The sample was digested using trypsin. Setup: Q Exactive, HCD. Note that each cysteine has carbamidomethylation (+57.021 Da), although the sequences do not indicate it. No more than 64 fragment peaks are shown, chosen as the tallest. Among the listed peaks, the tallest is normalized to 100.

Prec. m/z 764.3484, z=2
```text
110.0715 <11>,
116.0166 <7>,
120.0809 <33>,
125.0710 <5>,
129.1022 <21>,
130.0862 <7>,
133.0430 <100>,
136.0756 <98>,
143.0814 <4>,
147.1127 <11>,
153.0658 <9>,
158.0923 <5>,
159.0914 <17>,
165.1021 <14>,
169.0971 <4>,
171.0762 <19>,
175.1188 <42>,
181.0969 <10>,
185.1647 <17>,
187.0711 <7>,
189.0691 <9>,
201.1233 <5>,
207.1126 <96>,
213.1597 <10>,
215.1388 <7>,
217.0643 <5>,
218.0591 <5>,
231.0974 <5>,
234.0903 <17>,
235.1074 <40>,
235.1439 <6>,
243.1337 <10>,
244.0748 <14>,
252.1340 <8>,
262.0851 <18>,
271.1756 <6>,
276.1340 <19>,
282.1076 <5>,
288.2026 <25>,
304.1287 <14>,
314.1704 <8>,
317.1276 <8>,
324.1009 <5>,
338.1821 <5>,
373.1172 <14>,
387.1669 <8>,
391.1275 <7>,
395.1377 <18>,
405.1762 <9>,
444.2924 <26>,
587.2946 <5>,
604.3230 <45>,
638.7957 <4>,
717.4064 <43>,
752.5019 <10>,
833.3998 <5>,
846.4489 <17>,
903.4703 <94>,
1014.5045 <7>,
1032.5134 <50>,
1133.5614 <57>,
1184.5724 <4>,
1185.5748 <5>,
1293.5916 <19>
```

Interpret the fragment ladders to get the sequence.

The precursor is at m/z 764.3484, its charge is 2+, and its neutral mass is 1526.682 Da.

From the C-terminus, the y series, with water plus one proton (19.018) as its origin:
y1 175.1188: +156.1010 = R
y2 288.2026: +113.0838 = L/I
y 444.2924: +156.0898 = a gap, perhaps R, or G + V
y 604.3230: +160.0306 = C(+57.02)
y 717.4064: +113.0834 = L/I
y 846.4489: +129.0425 = E
y 903.4703: +57.0214 = G
y 1032.5134: +129.0431 = E
y 1133.5614: +101.0480 = T
y 1293.5916: +160.0302 = C(+57.02)
The whole peptide (MH+) lies 234.10 above the last y ion, matching a gap, perhaps A + Y, or F + S, or H + P

The b series goes from the N-terminus, and its starting value is a proton (1.007):
b2 235.1074: +234.1001 = a gap, perhaps A + Y, or F + S, or H + P
b3 395.1377: +160.0303 = C(+57.02)

Putting the steps together: <234.1001>CTEGELC<156.0898>LR. This is not a full sequence. L is written for L/I.

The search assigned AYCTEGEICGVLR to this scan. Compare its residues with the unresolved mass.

234.1001 Da is AY, whose residues add up to 234.100.
156.0898 Da is GV, whose residues add up to 156.090.
Its calculated mass is 1526.686 Da, and the precursor gives 1526.682.

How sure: 0.99
Peak annotations: immonium C(cam) = 133.0430 | immonium Y = 136.0756 | y_1-17 = 158.0923 | y_1 = 175.1188 | int. VL-28 = 185.1647 | int. EG = 187.0711 | a_2 = 207.1126 | int. VL = 213.1597 | int. EI-28 = 215.1388 | int. CG = 218.0591 | int. TE = 231.0974 | int. CT-28 = 234.0903 | b_2 = 235.1074 | int. EI = 243.1337 | int. CT-18 = 244.0748 | int. CT = 262.0851 | y_2-17 = 271.1756 | y_2 = 288.2026 | int. CGV = 317.1276 | int. YC = 324.1009 | int. CTE-18 = 373.1172 | int. CTE = 391.1275 | b_3 = 395.1377 | y_4 = 444.2924 | y_5-17 = 587.2946 | y_5 = 604.3230 | y_6 = 717.4064 | y_7 = 846.4489 | y_8 = 903.4703 | y_9-18 = 1014.5045 | y_9 = 1032.5134 | y_10 = 1133.5614 | y_11 = 1293.5916